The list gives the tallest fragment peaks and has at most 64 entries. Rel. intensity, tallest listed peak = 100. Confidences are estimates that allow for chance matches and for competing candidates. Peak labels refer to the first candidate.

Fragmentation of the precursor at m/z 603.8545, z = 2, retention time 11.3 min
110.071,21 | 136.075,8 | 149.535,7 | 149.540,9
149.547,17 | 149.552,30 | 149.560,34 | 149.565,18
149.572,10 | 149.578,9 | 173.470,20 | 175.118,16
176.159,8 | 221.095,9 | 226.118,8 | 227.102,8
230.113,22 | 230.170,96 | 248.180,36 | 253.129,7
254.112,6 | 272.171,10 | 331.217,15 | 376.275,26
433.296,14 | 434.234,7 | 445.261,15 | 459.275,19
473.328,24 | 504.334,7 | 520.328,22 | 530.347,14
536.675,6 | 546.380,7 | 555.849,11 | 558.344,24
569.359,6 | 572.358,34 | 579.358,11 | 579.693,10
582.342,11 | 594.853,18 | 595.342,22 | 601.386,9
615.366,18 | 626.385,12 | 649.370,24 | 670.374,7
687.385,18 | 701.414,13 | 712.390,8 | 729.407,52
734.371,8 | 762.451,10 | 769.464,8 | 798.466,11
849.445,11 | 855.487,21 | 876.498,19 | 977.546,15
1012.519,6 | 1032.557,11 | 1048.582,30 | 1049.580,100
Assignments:
cleaved tag	230.170
y1	376.275
parent-NH3++	595.342
b2	459.275
y6	876.498
parent-H2O++	594.853
b1	331.217
y2	433.296
y3	546.380
Likeliest peptide: (+229.16)-TQDSIGK(+229.16) (prob. 90%)
Precursor error: -6.4 ppm; Share of listed intensity explained: 21%; Cleavages seen: 5 of 6; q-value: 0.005; Source protein: Peroxisomal hydratase-dehydrogenase-epimerase (CTHT_0039010, G0S3V4); Position in protein: 583-589; Protein's organism: Chaetomium thermophilum; Residues whose order the peaks leave open: D3-S4

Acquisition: The sample was sourced from Thermochaetoides thermophila. Enzymatic digestion was performed using trypsin. These are HCD spectra acquired on Q Exactive Plus.